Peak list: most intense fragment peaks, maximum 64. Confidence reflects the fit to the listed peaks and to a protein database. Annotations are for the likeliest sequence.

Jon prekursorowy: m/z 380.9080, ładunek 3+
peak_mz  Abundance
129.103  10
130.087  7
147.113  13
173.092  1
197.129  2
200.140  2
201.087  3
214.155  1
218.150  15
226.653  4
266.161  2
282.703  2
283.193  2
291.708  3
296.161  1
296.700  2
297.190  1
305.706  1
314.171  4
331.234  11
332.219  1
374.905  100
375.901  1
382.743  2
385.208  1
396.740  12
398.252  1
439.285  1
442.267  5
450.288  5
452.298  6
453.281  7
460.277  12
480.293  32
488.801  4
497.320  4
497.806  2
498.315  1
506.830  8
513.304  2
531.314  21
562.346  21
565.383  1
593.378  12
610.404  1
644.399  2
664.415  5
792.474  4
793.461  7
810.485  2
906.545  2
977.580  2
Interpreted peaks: 147.113 is y1 | 218.150 is y2 | 331.234 is y3 | 460.277 is y4 | 531.314 is y5 | 266.161 is y5^2 | 644.399 is y6 | 450.288 is y8^2 | 506.830 is y9^2 | 398.252 is b3 | 497.320 is b4 | 610.404 is b5 | 305.706 is b5^2 | 810.485 is b7 | 497.806 is b9^2 | 129.103 is y1-18 | 130.087 is y1-17 | 200.140 is y2-18 | 442.267 is y4-18 | 513.304 is y5-18 | 498.315 is y9-17^2 | 480.293 is b4-17 | 593.378 is b5-17 | 296.700 is b5-18^2 | 297.190 is b5-17^2 | 664.415 is b6-17 | 332.219 is b6-18^2 | 792.474 is b7-18 | 793.461 is b7-17 | 396.740 is b7-18^2 | 906.545 is b8-17 | 453.281 is b8-18^2 | 977.580 is b9-17 | 488.801 is b9-18^2 | 214.155 is a2 | 374.905 is p-18^3 | 173.092 is int AE-28 | 201.087 is int AE | 296.161 is int LAE-18 | 314.171 is int LAE | 385.208 is int AEIA
Top candidate: QLRVLAEIAK
Conf.: 99%
PTMs: none
Molecular formula: C51H93N15O14
Theoretical neutral mass: 1139.7026 Da
Precursor mass error: -0.4 ppm
Matched intensity: 88%
Observed mass: 1139.702 Da

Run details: Conditions of this sample: run type: standard. How were the ions fragmented? By HCD. No biological sample was used; the peptides were synthesised.